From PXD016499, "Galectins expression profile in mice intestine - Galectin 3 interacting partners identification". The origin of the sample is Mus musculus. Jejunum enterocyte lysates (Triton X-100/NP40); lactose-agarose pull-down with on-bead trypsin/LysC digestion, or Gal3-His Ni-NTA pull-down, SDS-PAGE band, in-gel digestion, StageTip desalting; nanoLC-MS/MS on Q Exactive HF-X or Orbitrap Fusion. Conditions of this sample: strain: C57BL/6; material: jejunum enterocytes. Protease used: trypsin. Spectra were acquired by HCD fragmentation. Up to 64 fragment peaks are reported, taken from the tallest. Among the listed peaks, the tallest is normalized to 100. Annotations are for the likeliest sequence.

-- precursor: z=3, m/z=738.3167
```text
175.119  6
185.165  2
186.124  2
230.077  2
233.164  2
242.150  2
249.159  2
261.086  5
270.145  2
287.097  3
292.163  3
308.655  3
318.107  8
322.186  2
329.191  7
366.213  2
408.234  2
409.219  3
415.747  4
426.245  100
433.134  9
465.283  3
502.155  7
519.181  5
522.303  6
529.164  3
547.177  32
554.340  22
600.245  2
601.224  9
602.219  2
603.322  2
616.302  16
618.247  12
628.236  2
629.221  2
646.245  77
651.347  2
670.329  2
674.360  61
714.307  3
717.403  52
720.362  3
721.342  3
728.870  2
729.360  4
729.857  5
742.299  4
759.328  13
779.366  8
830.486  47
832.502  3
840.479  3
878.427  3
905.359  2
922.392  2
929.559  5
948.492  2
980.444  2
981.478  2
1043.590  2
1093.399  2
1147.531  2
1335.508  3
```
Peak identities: 175.119 -> y1+ +R, 616.302 -> y6+, 308.655 -> y6++, 779.366 -> y7+ +Y, 878.427 -> y8+ +V, 1093.399 -> b8+, 1335.508 -> b11+ +GGQ
Interpretation: (ac)-ENEC(cam)HFYAGGQVYPGEASR - 0.40 or another sequence or form - 0.60